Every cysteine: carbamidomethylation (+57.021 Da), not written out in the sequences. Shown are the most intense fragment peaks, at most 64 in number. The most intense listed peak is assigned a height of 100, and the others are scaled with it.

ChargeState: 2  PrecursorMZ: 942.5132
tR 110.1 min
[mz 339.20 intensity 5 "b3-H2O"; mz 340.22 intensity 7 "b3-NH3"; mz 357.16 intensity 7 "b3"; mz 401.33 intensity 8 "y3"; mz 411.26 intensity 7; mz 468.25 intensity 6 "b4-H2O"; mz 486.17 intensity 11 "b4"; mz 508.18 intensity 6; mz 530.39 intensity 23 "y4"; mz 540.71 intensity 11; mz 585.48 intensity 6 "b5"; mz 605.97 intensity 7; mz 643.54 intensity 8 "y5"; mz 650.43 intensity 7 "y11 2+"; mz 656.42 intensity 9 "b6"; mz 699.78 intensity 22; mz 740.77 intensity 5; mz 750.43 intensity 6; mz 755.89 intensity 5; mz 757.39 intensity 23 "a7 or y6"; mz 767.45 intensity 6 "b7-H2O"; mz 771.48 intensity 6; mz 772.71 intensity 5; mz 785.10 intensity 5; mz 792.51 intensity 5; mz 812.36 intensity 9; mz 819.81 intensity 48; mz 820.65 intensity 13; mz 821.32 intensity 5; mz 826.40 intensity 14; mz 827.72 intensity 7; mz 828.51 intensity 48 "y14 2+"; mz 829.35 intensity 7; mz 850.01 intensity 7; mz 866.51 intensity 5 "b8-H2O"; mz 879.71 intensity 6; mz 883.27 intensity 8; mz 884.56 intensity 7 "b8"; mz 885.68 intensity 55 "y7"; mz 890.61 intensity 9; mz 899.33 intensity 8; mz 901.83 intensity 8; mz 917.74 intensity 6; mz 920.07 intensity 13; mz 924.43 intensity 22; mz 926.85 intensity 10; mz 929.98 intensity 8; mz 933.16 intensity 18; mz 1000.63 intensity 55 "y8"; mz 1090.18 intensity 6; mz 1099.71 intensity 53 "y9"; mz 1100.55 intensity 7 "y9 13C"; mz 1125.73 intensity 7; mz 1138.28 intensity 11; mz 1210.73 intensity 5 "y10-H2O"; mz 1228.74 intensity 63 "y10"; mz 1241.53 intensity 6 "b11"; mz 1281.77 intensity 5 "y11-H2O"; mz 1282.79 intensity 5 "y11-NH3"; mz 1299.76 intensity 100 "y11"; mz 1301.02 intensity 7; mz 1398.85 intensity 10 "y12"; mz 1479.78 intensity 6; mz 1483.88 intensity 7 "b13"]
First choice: LDQEVAEVDKNIELLR (high)
Elemental formula: C81H138N22O29
Monoisotopic mass: 1883.0000 Da
Error: +6.3 ppm
Bonds covered: 11 of 15
Protein: Tumor susceptibility 101 (TSG101, A0A8C0TMJ4)
Residues: 278-293
Taxon: Canis lupus
Observed mass: 1883.012 Da
Order not shown by the fragments: L1-D2, K10-N11, L14-R16

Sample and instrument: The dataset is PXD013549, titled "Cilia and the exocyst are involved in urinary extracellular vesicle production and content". Sample source (organism): Canis lupus familiaris. Sample details: strain: MDCK; material: extracellular vesicles from conditioned medium; medium: MEM with 5% exosome-depleted FBS; extract: ultracentrifugation pellet, tryptic digest. Peptides were produced with trypsin as the protease. Measured on LTQ Orbitrap Elite. The fragment scans are low resolution (about ±0.5 m/z).